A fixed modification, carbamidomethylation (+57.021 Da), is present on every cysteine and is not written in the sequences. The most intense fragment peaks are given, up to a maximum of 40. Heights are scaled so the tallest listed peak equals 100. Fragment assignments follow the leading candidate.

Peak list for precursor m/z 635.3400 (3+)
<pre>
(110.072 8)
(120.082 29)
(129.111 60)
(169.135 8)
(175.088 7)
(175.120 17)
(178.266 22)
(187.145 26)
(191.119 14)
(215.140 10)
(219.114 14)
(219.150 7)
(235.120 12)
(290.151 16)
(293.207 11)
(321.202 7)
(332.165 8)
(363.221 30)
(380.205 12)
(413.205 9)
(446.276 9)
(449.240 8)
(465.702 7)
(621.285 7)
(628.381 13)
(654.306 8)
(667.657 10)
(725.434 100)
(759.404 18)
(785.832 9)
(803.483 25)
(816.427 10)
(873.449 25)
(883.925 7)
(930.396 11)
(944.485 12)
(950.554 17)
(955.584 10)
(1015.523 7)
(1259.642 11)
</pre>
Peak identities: 175.120 y1; 446.276 y4; 759.404 y7; 380.205 y7 2+; 816.427 y8; 873.449 y9; 944.485 y10; 1015.523 y11; 1259.642 y13; 215.140 b2; 187.145 a2; 290.151 int FAA; 332.165 int TMV; 120.082 immonium F
Interpretation: TITMVVPFAAGGPTDTVAR, probability 0.99
PTMs: none | Chemical formula: C84H138N22O26S | Backbone bonds with an ion: 9 of 18 | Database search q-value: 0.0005 | Residues the ladder does not order: T1-I2, T3-V6, P7-F8, P13-D15, T16-A18

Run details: Organism: Rhizobium etli CFN 42. The protease here was trypsin. Spectra were acquired by HCD fragmentation; the instrument was LTQ.